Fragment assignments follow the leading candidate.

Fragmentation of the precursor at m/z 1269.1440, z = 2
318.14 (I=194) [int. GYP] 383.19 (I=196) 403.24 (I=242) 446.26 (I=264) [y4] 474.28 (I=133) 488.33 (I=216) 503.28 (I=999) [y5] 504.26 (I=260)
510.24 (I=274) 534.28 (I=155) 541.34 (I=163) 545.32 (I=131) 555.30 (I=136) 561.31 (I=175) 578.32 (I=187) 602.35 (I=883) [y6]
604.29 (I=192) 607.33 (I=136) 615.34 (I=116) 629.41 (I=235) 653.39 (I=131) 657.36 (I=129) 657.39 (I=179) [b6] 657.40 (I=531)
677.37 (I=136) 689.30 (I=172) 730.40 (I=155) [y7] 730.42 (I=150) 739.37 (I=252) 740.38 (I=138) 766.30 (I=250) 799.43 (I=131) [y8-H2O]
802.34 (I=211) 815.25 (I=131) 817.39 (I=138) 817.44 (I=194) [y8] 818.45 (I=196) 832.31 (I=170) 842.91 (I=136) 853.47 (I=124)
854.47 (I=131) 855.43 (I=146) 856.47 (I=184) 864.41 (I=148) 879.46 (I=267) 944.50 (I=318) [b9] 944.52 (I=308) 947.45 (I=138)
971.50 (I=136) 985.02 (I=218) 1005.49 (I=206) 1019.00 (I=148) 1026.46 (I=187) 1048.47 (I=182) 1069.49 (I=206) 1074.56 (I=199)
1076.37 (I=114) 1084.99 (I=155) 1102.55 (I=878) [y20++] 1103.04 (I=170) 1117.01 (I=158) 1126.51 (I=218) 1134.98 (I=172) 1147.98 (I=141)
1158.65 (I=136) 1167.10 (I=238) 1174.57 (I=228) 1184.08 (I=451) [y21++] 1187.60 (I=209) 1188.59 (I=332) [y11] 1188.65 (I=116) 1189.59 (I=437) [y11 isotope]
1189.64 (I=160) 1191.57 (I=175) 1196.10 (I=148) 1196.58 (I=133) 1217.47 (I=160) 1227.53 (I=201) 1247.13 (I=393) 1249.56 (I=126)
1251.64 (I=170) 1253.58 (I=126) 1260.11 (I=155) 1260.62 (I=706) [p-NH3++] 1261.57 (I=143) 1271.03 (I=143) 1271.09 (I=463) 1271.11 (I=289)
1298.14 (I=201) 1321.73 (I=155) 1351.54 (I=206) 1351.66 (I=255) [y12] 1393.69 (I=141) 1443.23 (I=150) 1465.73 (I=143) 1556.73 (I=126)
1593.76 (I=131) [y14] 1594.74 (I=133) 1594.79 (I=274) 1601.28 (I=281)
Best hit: LGYPLIDTAELYQNESQVGDALK, confident
Mods: none
Theoretical neutral mass: 2536.2697 Da
Error: +1.5 ppm
Bond coverage: 11 of 22
Protein match: NADP-dependent oxidoreductase domain-containing protein (EDS130_LOCUS8957, A0A813YHI6)
Position in protein: 43-65
Order taken from the database: L1-G2, P4-I6, D7-A9, E10-L11, Q13-E15, D20-K23

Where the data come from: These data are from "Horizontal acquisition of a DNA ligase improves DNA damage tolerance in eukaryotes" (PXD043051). Taxon: Adineta vaga. Recorded for this sample: material: whole animal soluble protein extract. The peptides come from proteins digested with trypsin. MS used: timsTOF Pro.